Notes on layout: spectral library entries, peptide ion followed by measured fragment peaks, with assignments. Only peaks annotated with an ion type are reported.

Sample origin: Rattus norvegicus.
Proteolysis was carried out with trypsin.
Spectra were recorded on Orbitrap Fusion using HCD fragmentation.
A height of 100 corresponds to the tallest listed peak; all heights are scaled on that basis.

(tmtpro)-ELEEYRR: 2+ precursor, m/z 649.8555
136.076 = 4 (immonium Y)
157.108 = 5 (y1-H2O)
158.092 = 5 (y1-NH3)
175.119 = 100 (y1)
243.134 = 1 (internal-LE)
305.214 = 3 (intact tag)
313.210 = 2 (y2-H2O)
320.172 = 2 (internal-YR)
331.220 = 2 (y2)
372.176 = 2 (internal-LEE)
406.262 = 3 (a1)
434.256 = 14 (b1)
449.214 = 2 (internal-EYR)
476.272 = 2 (y3-H2O)
477.257 = 4 (y3-NH3)
494.283 = 9 (y3)
547.341 = 6 (b2)
562.798 = 7 (b6 2+)
605.315 = 2 (y4-H2O)
606.299 = 2 (y4-NH3)
623.325 = 6 (y4)
640.849 = 8 (precursor-H2O 2+)
641.341 = 36 (precursor-NH3 2+)
676.383 = 17 (b3)
752.368 = 1 (y5)
777.431 = 5 (a4)
805.425 = 21 (b4)
848.425 = 2 (y6-NH3)
865.451 = 4 (y6)
1096.595 = 3 (a6)
1124.587 = 11 (b6)
Estimated probability: 0.98

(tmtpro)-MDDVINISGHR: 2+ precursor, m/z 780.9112
158.093 = 15 (y1-NH3)
175.119 = 100 (y1)
295.152 = 11 (y2-NH3)
305.215 = 95 (intact tag)
352.173 = 14 (y3-NH3)
369.200 = 12 (y3)
436.255 = 23 (b1)
439.205 = 13 (y4-NH3)
551.282 = 20 (b2)
569.313 = 15 (y5)
666.309 = 24 (b3)
666.335 = 16 (y6-NH3)
683.360 = 19 (y6)
765.377 = 36 (b4)
772.398 = 20 (precursor-NH3 2+)
796.442 = 13 (y7)
878.457 = 13 (b5)
895.512 = 72 (y8)
992.504 = 26 (b6)
1010.537 = 74 (y9)
1108.532 = 13 (y10-NH3)
1125.564 = 15 (y10)
Estimated probability: 0.99

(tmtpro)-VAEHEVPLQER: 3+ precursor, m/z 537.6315
158.092 = 6 (y1-NH3)
175.119 = 23 (y1)
183.149 = 8 (internal-PL-CO)
197.128 = 1 (internal-VP)
201.087 = 1 (internal-AE)
211.144 = 5 (internal-PL)
239.114 = 5 (internal-EH-CO)
240.098 = 1 (internal-QE-H2O)
242.150 = 2 (internal-LQ)
249.098 = 6 (internal-EH-H2O)
258.108 = 3 (internal-QE)
267.109 = 12 (internal-EH)
287.135 = 2 (y2-NH3)
304.162 = 3 (y2)
305.214 = 6 (intact tag)
320.135 = 1 (internal-AEH-H2O)
321.682 = 5 (y5 2+)
338.146 = 2 (internal-AEH)
339.203 = 11 (internal-PLQ)
348.167 = 4 (internal-HEV-H2O)
362.209 = 4 (b4-H2O 2+)
366.177 = 2 (internal-HEV)
371.214 = 78 (b4 2+)
376.288 = 6 (a1)
378.141 = 1 (internal-EHE-H2O)
396.151 = 2 (internal-EHE)
404.283 = 20 (b1)
415.194 = 5 (y3-NH3)
426.730 = 1 (b5-H2O 2+)
432.220 = 7 (y3)
435.736 = 35 (b5 2+)
447.325 = 1 (a2)
467.188 = 2 (internal-AEHE)
468.245 = 5 (internal-PLQE)
475.320 = 26 (b2)
485.270 = 5 (b6 2+)
495.220 = 1 (internal-EHEV)
504.267 = 3 (y8 2+)
528.277 = 1 (y4-NH3)
545.304 = 9 (y4)
576.367 = 12 (a3)
604.362 = 100 (b3)
624.346 = 1 (y5-H2O)
625.330 = 11 (y5-NH3)
642.357 = 82 (y5)
713.426 = 2 (a4)
723.413 = 1 (b4-H2O)
724.399 = 1 (y6-NH3)
741.425 = 30 (b4)
852.457 = 4 (b5-H2O)
870.467 = 20 (b5)
1007.527 = 4 (y8)
1136.568 = 1 (y9)
1207.605 = 3 (y10)
Estimated probability: 0.99